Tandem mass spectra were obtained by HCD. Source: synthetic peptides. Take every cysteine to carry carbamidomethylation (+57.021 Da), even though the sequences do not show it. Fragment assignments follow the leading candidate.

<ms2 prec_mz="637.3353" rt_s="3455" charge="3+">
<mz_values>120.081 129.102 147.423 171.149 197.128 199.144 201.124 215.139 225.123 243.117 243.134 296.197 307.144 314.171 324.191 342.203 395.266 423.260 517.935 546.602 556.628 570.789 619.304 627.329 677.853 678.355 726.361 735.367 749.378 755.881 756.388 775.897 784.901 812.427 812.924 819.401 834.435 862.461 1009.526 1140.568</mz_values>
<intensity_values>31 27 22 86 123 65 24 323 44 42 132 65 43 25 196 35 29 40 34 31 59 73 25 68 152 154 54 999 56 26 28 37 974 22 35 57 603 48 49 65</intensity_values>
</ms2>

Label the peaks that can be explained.
307.14: y2, 749.38: y5, 862.46: y6, 1009.53: y7, 1140.57: y8, 570.79: y8 2+, 627.33: y9 2+, 677.85: y10 2+, 735.37: y11 2+, 784.90: y12 2+, 834.44: y13 2+, 556.63: y13 3+, 243.13: b2, 342.20: b3, 129.10: y1-H2O, 726.36: y11-H2O 2+, 775.90: y12-H2O 2+, 225.12: b2-H2O, 324.19: b3-H2O, 423.26: b4-H2O, 215.14: a2, 171.15: int. VV-CO, 199.14: int. VV, 314.17: int. VVD, 120.08: F immonium, 678.36: y10 2+ 13C

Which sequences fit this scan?
EIVVDTIMFLWQKCK [0.99]